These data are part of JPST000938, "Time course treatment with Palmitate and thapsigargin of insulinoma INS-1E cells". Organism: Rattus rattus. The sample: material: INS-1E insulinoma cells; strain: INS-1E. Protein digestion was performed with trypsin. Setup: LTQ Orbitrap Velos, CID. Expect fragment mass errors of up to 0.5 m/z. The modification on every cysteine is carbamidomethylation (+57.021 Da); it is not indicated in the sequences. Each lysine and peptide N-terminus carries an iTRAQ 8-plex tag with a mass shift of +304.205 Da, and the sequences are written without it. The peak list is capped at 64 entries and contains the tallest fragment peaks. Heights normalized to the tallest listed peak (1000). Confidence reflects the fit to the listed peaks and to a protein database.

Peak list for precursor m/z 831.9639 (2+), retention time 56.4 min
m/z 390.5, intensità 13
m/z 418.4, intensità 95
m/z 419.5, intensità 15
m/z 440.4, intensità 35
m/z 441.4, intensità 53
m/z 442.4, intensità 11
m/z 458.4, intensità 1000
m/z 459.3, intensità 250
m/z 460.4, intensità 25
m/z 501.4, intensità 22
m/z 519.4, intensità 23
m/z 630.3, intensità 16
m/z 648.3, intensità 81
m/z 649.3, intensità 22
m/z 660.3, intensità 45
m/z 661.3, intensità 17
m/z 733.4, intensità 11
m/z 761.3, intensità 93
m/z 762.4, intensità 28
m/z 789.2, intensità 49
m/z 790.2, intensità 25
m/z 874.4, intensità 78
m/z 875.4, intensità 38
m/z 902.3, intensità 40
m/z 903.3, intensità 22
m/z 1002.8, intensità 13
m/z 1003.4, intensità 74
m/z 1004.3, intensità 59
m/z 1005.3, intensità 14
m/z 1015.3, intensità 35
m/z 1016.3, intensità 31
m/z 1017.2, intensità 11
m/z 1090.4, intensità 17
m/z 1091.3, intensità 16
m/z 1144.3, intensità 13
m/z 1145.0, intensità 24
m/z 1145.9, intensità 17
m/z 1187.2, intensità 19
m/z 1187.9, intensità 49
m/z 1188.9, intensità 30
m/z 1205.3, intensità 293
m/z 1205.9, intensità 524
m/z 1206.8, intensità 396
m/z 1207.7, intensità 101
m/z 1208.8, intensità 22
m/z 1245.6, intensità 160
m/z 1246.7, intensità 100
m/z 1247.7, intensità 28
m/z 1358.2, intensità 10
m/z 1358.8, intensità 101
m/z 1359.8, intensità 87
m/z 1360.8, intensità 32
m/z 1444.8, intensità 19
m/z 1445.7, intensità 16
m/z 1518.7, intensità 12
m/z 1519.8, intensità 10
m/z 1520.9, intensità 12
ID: LTELLESDPSVR (confidence 99%)
Modified residues: only the fixed ones; Elemental formula: C65[13C]7H123N18[15N]O25; Mass error: -0.6 ppm; Share of listed intensity explained: 59%; Backbone bonds with an ion: 7 of 11; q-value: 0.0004; Neutral mass: 1661.913 Da
Peak labels:
mz,ion
418.4,b1
419.5,b1 iso1
458.4,y4
459.3,y4 iso1
519.4,b2
648.3,b3
649.3,b3 iso1
660.3,y6
661.3,y6 iso1
761.3,b4
762.4,b4 iso1
789.2,y7
790.2,y7 iso1
874.4,b5
875.4,b5 iso1
902.3,y8
903.3,y8 iso1
1003.4,b6
1004.3,b6 iso1
1015.3,y9
1205.3,b8
1245.6,y11
1246.7,y11 iso1